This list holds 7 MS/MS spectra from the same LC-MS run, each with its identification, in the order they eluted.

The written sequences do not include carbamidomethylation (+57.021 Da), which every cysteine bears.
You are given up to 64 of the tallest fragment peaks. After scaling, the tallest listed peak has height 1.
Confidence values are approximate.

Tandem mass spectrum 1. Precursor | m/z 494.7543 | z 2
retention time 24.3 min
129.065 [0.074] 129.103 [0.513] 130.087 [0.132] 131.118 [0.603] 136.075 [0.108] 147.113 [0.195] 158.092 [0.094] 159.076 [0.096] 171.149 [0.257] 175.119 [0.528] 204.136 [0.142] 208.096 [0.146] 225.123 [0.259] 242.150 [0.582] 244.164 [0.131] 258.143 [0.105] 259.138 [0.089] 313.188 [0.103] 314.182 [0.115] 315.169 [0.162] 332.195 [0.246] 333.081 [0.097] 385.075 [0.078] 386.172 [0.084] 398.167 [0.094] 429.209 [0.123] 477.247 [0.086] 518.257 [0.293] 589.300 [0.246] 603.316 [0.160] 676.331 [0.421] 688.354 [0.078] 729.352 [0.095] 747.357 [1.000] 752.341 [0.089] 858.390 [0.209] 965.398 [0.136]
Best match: LQASAGEQGK
Match confidence: 0.99
Other possibilities: nothing close
Mods: none | Elemental formula: C40H69N13O16 | Calculated monoisotopic mass: 987.4985 Da | Bond coverage: 7 of 9 | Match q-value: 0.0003
Labelled peaks: 129.07 -> internal-AG | 129.10 -> y1-H2O+ | 130.09 -> y1-NH3+ | 147.11 -> y1+ | 159.08 -> internal-AS | 204.14 -> y2+ | 225.12 -> b2-NH3+ | 242.15 -> b2+ | 313.19 -> b3+ | 314.18 -> y3-H2O+ | 315.17 -> y3-NH3+ | 332.20 -> y3+ | 429.21 -> y9-H2O++ | 518.26 -> y5+ | 589.30 -> y6+ | 676.33 -> y7+ | 729.35 -> y8-H2O+ | 747.36 -> y8+ | 858.39 -> y9-NH3+

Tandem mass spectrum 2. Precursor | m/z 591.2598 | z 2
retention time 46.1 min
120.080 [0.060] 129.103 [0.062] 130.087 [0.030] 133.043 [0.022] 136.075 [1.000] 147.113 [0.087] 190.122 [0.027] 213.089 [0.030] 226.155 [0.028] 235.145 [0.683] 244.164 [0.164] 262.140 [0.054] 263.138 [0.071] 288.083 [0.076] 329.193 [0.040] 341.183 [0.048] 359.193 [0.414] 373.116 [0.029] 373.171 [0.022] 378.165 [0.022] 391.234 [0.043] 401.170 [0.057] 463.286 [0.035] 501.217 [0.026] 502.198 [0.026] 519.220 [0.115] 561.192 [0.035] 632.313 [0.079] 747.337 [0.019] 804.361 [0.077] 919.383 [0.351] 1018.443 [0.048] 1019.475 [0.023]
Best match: YVDGDLCPDK
Match confidence: 0.99
Other possibilities: nothing close
Mods: only the fixed ones | Elemental formula: C50H76N12O19S | Calculated monoisotopic mass: 1180.5070 Da | Bond coverage: 9 of 9 | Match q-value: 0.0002 | Species: Rattus norvegicus
Labelled peaks: 129.10 -> y1-H2O+ | 130.09 -> y1-NH3+ | 133.04 -> imm(C(cam)) | 136.08 -> imm(Y) | 147.11 -> y1+ | 213.09 -> internal-PD | 235.15 -> a2+ | 262.14 -> y2+ | 263.14 -> b2+ | 288.08 -> internal-DGD | 341.18 -> y3-H2O+ | 359.19 -> y3+ | 373.12 -> internal-CPD | 378.17 -> b3+ | 401.17 -> internal-DGDL | 501.22 -> y4-H2O+ | 502.20 -> y4-NH3+ | 519.22 -> y4+ | 632.31 -> y5+ | 747.34 -> y6+ | 804.36 -> y7+ | 919.38 -> y8+ | 1018.44 -> y9+

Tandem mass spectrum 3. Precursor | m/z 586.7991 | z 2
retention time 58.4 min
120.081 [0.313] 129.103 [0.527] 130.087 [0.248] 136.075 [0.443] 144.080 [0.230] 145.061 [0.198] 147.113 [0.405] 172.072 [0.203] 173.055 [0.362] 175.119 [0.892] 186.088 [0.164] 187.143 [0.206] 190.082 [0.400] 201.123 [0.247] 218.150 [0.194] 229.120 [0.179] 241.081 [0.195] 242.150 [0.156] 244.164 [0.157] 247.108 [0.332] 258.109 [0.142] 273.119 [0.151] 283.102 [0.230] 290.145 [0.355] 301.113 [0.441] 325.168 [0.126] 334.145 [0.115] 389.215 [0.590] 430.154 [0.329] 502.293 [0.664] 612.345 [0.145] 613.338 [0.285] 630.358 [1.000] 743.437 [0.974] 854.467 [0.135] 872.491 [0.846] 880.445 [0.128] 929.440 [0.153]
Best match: DGQELQIVDR
Match confidence: 0.99
Other possibilities: nothing close
Mods: none | Elemental formula: C48H81N15O19 | Calculated monoisotopic mass: 1171.5833 Da | Bond coverage: 8 of 9 | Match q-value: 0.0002 | Species: Rattus norvegicus
Labelled peaks: 145.06 -> a2+ | 173.06 -> b2+ | 175.12 -> y1+ | 186.09 -> internal-GQ | 242.15 -> internal-LQ | 258.11 -> internal-QE | 273.12 -> a3+ | 283.10 -> b3-H2O+ | 290.15 -> y2+ | 301.11 -> b3+ | 389.22 -> y3+ | 430.15 -> b4+ | 502.29 -> y4+ | 612.35 -> y5-H2O+ | 630.36 -> y5+ | 743.44 -> y6+ | 854.47 -> y7-H2O+ | 872.49 -> y7+

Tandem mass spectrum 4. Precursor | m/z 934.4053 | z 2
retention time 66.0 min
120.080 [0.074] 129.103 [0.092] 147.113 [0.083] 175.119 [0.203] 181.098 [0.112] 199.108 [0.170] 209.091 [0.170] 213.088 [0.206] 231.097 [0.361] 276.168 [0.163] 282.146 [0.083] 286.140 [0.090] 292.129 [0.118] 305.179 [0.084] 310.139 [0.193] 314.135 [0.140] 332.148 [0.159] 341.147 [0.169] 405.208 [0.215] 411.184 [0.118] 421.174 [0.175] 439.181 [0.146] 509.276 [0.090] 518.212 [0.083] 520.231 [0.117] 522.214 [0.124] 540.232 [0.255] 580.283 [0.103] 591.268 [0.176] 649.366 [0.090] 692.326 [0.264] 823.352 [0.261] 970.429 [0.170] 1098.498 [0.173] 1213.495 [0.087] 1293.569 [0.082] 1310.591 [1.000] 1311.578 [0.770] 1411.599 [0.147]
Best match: EPTETPDQFMTADETR
Match confidence: 0.99
Other possibilities: nothing close
Mods: none | Elemental formula: C77H118N20O32S | Calculated monoisotopic mass: 1866.7942 Da | Bond coverage: 12 of 15 | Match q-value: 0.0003 | Species: Rattus norvegicus
Labelled peaks: 120.08 -> imm(F) | 175.12 -> y1+ | 199.11 -> a2+ | 209.09 -> b2-H2O+ | 213.09 -> internal-PD | 231.10 -> internal-TE | 276.17 -> y2+ | 310.14 -> b3-H2O+ | 314.14 -> internal-TPD | 341.15 -> internal-PDQ | 405.21 -> y3+ | 439.18 -> b4-H2O+ | 520.23 -> y4+ | 540.23 -> b5-H2O+ | 591.27 -> y5+ | 692.33 -> y6+ | 823.35 -> y7+ | 970.43 -> y8+ | 1098.50 -> y9+ | 1213.50 -> y10+ | 1310.59 -> y11+ | 1411.60 -> y12+

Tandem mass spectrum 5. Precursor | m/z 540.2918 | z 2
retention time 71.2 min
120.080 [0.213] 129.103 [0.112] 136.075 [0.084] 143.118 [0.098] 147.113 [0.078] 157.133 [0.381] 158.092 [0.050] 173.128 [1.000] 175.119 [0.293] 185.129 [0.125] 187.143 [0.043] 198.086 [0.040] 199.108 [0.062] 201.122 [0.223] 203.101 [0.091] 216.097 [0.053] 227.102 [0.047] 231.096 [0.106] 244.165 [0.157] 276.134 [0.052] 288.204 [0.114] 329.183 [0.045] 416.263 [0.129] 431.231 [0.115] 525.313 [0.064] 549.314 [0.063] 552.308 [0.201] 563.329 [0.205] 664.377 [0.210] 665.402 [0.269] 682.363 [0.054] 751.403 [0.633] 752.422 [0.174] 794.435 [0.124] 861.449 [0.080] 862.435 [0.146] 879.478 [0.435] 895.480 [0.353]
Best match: SLQSTFQLR
Match confidence: 0.90
Other possibilities: nothing close
Mods: none | Elemental formula: C47H78N14O15 | Calculated monoisotopic mass: 1078.5771 Da | Bond coverage: 7 of 8 | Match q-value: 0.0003 | Species: Rattus norvegicus
Labelled peaks: 120.08 -> imm(F) | 158.09 -> y1-NH3+ | 173.13 -> a2+ | 175.12 -> y1+ | 198.09 -> internal-QS-H2O | 201.12 -> b2+ | 216.10 -> internal-QS | 276.13 -> internal-FQ | 288.20 -> y2+ | 329.18 -> b3+ | 416.26 -> y3+ | 431.23 -> y7-H2O++ | 563.33 -> y4+ | 664.38 -> y5+ | 751.40 -> y6+ | 861.45 -> y7-H2O+ | 862.44 -> y7-NH3+ | 879.48 -> y7+

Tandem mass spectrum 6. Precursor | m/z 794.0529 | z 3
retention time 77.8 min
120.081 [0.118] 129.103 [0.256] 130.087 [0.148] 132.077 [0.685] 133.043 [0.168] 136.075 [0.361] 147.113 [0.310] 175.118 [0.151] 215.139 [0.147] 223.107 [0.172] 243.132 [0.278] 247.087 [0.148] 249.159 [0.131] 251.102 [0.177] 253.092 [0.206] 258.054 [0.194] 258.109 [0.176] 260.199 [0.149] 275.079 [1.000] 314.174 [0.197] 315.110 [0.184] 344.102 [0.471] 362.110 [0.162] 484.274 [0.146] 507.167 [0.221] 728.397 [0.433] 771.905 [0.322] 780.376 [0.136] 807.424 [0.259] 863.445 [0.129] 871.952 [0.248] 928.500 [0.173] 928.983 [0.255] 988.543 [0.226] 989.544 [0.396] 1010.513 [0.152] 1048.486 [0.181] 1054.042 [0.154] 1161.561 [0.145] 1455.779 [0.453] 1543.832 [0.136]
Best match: NCSYLEASPSLEQLREENLK
Match confidence: 0.90
Other possibilities: nothing close
Mods: only the fixed ones | Elemental formula: C100H162N28O37S | Calculated monoisotopic mass: 2379.1376 Da | Bond coverage: 9 of 19 | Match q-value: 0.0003
Labelled peaks: 129.10 -> y1-H2O+ | 130.09 -> y1-NH3+ | 133.04 -> imm(C(cam)) | 136.08 -> imm(Y) | 147.11 -> y1+ | 215.14 -> internal-LE-CO | 223.11 -> internal-SY-CO | 243.13 -> internal-LE | 247.09 -> a2+ | 251.10 -> internal-SY | 258.05 -> b2-NH3+ | 258.11 -> internal-EQ | 260.20 -> y2+ | 275.08 -> b2+ | 314.17 -> internal-LEA | 344.10 -> b3-H2O+ | 362.11 -> b3+ | 484.27 -> internal-LEQL | 507.17 -> b4-H2O+ | 728.40 -> y12++ | 771.91 -> y13++ | 807.42 -> y14++ | 863.45 -> y15-NH3++ | 871.95 -> y15++ | 928.50 -> y16++ | 1455.78 -> y12+

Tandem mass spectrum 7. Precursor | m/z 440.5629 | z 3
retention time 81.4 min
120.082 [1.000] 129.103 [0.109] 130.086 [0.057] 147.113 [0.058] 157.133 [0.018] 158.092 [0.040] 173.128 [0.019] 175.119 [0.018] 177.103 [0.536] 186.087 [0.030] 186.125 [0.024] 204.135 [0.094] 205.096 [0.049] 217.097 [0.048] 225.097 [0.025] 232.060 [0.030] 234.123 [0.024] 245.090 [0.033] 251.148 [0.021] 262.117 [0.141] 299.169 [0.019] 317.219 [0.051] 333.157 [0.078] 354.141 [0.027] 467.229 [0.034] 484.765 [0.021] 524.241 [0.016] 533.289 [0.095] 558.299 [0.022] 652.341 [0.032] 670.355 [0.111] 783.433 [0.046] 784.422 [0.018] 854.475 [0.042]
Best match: GFFNALHSELGK
Match confidence: 0.99
Other possibilities: nothing close
Mods: none | Elemental formula: C61H90N16O17 | Calculated monoisotopic mass: 1318.6670 Da | Bond coverage: 9 of 11 | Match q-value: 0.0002 | Species: Rattus norvegicus
Labelled peaks: 120.08 -> imm(F) | 129.10 -> y1-H2O+ | 130.09 -> y1-NH3+ | 147.11 -> y1+ | 158.09 -> internal-NA-CO | 177.10 -> a2+ | 186.09 -> internal-NA | 186.13 -> y2-H2O+ | 204.14 -> y2+ | 205.10 -> b2+ | 225.10 -> internal-HS | 234.12 -> internal-FN-CO | 262.12 -> internal-FN | 299.17 -> internal-NAL | 317.22 -> y3+ | 333.16 -> internal-FNA | 354.14 -> internal-HSE | 467.23 -> internal-LHSE | 484.77 -> y9++ | 533.29 -> y5+ | 558.30 -> y10++ | 652.34 -> y6-H2O+ | 670.36 -> y6+ | 783.43 -> y7+ | 854.48 -> y8+

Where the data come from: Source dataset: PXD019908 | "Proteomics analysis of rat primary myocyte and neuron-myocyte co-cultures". Source organism: Rattus norvegicus. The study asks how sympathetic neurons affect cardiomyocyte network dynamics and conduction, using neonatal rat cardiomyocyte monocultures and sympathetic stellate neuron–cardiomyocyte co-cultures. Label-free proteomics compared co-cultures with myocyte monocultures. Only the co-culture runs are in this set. The sample: material: neonatal cardiomyocyte and sympathetic neuron co-culture cells; treatment: co-culture with sympathetic stellate neurons. Digestion protease: trypsin. Spectrometer: Q Exactive.